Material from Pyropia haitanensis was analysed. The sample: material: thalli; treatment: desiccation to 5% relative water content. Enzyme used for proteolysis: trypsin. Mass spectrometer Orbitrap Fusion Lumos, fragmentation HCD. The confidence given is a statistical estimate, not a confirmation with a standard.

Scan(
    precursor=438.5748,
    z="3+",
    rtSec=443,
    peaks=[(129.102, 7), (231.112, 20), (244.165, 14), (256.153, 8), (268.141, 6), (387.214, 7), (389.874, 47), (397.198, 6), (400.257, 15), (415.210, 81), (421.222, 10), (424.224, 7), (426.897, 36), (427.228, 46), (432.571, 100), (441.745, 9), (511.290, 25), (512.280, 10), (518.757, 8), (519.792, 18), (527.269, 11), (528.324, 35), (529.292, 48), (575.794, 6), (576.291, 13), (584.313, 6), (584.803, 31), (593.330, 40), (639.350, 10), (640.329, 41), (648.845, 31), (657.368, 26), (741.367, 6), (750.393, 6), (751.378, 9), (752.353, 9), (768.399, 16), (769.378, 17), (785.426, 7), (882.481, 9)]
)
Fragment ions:
* 432.571 = prec-H2O^3+
* 415.210 = b3-NH3
* 529.292 = b4
* 640.329 = b5-NH3
* 593.330 = y9^2+
* 528.324 = y4
* 657.368 = y5
* 511.290 = y4-NH3
* 519.792 = y8^2+
* 769.378 = b6-NH3
* 768.399 = y6-NH3
* 244.165 = y2
* 527.269 = b8-NH3^2+
* 639.350 = y5-H2O
* 882.481 = y7
* 441.745 = y7^2+
* 256.153 = y4-NH3^2+
* 785.426 = y6
* 129.102 = y1-H2O
* 584.313 = b9^2+
* 575.794 = b9-NH3^2+
First choice: QFRPQEQRPK (99%)
Mods: none
Chemical formula: C57H92N20O16
Matched intensity: 62%
Bonds covered: 8 of 9
Residues whose order the peaks leave open: Q7-R8